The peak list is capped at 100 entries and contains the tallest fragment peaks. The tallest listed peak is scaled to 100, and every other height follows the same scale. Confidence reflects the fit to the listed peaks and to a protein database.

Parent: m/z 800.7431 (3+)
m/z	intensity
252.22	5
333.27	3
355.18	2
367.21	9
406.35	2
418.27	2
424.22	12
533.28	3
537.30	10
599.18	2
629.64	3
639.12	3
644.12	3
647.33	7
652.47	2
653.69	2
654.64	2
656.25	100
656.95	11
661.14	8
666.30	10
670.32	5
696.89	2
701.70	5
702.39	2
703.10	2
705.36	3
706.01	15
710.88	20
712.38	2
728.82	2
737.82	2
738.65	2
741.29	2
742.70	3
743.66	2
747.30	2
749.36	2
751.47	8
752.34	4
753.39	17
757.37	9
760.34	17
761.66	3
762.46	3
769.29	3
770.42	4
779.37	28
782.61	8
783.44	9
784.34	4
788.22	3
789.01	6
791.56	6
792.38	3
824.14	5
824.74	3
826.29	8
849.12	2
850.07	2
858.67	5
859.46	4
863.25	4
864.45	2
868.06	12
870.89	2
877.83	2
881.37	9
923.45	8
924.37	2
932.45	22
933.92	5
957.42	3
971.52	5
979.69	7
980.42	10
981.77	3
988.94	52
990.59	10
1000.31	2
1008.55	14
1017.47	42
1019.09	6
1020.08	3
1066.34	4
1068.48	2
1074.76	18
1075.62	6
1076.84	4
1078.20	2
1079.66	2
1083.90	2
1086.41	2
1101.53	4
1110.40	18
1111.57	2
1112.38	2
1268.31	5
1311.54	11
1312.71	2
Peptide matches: {"NGNHVANSPVSIMVVQSEIGDAR(+6)": "very strong"}
PTMs: a heavy SILAC label on R23 | Precursor error: +4.8 ppm | Cleavages seen: 11 of 22 | Organism: Mus musculus | Observed mass: 2399.207 Da | Order taken from the database: N1-V10, S11-M13
Assignments:
252.22 → y2
367.21 → y3
424.22 → y4
537.30 → y5
666.30 → y6
706.01 → y13^2 or y20^3
710.88 → b14^2
751.47 → b15-18^2
753.39 → y7
760.34 → b15^2
868.06 → b17^2
881.37 → y8
923.45 → b18-18^2
932.45 → b18^2
980.42 → y9
988.94 → b19^2
990.59 → b10
1008.55 → b20-18^2
1017.47 → b20^2
1079.66 → y10
1110.40 → b22^2

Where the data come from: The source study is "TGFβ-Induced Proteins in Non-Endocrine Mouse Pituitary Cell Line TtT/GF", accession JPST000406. Organism: Mus musculus. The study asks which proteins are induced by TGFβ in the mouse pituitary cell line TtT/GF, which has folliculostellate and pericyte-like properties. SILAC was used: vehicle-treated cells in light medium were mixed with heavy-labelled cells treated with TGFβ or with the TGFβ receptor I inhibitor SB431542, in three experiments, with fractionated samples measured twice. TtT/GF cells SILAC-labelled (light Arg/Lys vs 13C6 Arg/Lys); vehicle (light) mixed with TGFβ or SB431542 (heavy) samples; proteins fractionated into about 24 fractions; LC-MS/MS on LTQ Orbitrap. The sample: strain: TtT/GF; material: cultured cells; silac mix: vehicle (light) and SB431542 TGFβ receptor I inhibitor (heavy); fraction: fraction 8. Proteolytic enzyme: trypsin. Tandem mass spectra were obtained on LTQ Orbitrap. Expect fragment mass errors of up to 0.5 m/z.